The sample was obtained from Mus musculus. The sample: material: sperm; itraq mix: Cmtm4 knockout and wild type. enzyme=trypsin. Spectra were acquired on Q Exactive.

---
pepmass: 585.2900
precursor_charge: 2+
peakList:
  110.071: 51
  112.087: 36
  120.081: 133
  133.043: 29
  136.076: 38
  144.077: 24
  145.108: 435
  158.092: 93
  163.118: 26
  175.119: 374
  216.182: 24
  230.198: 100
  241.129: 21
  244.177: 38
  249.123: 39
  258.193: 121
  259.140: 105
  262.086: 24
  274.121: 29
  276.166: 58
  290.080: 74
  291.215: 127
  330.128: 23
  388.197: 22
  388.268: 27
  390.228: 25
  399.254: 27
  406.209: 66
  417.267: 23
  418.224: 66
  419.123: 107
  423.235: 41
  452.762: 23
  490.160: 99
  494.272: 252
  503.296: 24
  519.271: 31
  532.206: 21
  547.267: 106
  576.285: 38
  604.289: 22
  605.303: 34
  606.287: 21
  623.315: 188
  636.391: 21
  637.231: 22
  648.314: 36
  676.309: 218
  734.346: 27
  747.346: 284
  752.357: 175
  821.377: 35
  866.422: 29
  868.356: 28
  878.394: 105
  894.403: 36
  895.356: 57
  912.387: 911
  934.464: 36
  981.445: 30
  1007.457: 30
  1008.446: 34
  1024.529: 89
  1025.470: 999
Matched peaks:
m/z 175.119: y1 +R
m/z 276.166: y2 +T
m/z 423.235: y3 +F
m/z 494.272: y4 +A
m/z 623.315: y5 +E
m/z 752.357: y6 +E
m/z 912.387: y7 +C(cam)
m/z 258.193: b1 +(itraq4)-I
m/z 418.224: b2 +C(cam)
m/z 547.267: b3 +E
m/z 676.309: b4 +E
m/z 747.346: b5 +A
m/z 158.092: y1-NH3
m/z 259.140: y2-NH3
m/z 406.209: y3-NH3
m/z 605.303: y5-H2O
m/z 606.287: y5-NH3
m/z 734.346: y6-H2O
m/z 895.356: y7-NH3
m/z 230.198: a1
m/z 390.228: a2
m/z 519.271: a3
m/z 648.314: a4
m/z 576.285: prec-H2O²⁺
m/z 249.123: internal FT
m/z 262.086: internal C(cam)E-CO
m/z 290.080: internal C(cam)E
m/z 330.128: internal EEA
m/z 419.123: internal C(cam)EE
m/z 490.160: internal C(cam)EEA
m/z 112.087: imm R-NH3
m/z 120.081: imm F
m/z 133.043: imm C(cam)
m/z 145.108: whole tag
Candidate sequences:
1. (itraq4)-IC(cam)EEAFTR	confident
Calculated monoisotopic mass: 1168.5668 Da
Error: -1.2 ppm
Precursor neutral mass: 1168.565 Da
Residues whose order the peaks leave open: none